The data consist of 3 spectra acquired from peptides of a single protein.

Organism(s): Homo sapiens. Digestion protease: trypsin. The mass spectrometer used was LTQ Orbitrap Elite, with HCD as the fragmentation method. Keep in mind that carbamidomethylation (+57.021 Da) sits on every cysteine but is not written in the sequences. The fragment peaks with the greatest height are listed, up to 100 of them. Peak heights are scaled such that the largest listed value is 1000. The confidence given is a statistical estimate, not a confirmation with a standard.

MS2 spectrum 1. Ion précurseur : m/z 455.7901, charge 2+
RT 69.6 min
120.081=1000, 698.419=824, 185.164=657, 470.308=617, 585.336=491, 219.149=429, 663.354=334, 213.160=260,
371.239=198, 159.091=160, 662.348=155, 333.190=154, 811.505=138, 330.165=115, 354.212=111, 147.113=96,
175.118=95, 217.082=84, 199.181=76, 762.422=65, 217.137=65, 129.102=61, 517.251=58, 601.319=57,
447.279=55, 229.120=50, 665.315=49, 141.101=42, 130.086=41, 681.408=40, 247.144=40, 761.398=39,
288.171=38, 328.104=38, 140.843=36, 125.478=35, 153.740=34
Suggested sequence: VLLDVPVR
Confidence: 0.99
Runners-up: none
Assignments: y_1 +R 175.118, y_3 +PV 371.239, y_4 +V 470.308, y_5 +D 585.336, y_6 +L 698.419, y_7 +L 811.505, b_2 +VL 213.160, y_3-NH3 354.212, a_2 185.164, p-NH3²⁺ 447.279, int LD 229.120

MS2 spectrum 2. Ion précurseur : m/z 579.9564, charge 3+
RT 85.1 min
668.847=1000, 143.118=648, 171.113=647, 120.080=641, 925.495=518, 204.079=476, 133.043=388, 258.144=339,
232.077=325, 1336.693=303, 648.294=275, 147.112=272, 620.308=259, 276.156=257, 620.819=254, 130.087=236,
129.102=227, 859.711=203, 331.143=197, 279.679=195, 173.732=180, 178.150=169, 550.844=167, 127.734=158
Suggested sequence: VACAPWQHWNVLEK
Confidence: 0.99
Runners-up: none
Assignments: y_1 +K 147.112, y_2 +E 276.156, y_7 925.495, y_9²⁺ +WQ 620.308, y_10 +P 1336.693, y_10²⁺ 668.847, b_2 +VA 171.113, b_3 +C 331.143, y_1-H2O 129.102, y_1-NH3 130.087, y_2-H2O 258.144, a_2 143.118, int AC-CO 204.079, int AC 232.077, immonium C(cam) 133.043

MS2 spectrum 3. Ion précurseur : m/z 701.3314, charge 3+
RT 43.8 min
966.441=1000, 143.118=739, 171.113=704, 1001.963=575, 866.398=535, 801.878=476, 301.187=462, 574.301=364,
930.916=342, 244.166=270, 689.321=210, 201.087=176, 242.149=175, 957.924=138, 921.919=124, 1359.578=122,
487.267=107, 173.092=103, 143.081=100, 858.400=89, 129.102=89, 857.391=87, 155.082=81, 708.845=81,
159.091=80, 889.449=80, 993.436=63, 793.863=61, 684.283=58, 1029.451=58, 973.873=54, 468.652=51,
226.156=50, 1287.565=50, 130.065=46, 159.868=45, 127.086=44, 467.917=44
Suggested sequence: VAAEEGEREQNSLDSWGPK
Confidence: 0.99
Runners-up: none
Assignments: y_2 +PK 244.166, y_3 +G 301.187, y_4 +W 487.267, y_5 +S 574.301, y_6 +D 689.321, y_8 +SL 889.449, y_12²⁺ 708.845, y_14²⁺ +GE 801.878, y_15²⁺ +E 866.398, y_16²⁺ +E 930.916, y_17²⁺ +A 966.441, y_18²⁺ +A 1001.963, b_2 +VA 171.113, b_3 +A 242.149, y_1-H2O 129.102, y_2-H2O 226.156, y_15-H2O²⁺ 857.391, y_16-H2O²⁺ 921.919, y_17-NH3²⁺ 957.924, y_18-NH3²⁺ 993.436, a_2 143.118, int GP-CO 127.086, int AA 143.081, int GP 155.082, int AE-CO 173.092, int AE 201.087, immonium W 159.091

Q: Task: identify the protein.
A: Integrin alpha-IIb (ITGA2B, P08514).

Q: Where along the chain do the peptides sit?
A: VACAPWQHWNVLEK (136-149), VLLDVPVR (767-774), VAAEEGEREQNSLDSWGPK (792-810).

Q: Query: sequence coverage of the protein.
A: 4% (41 of 1039 residues).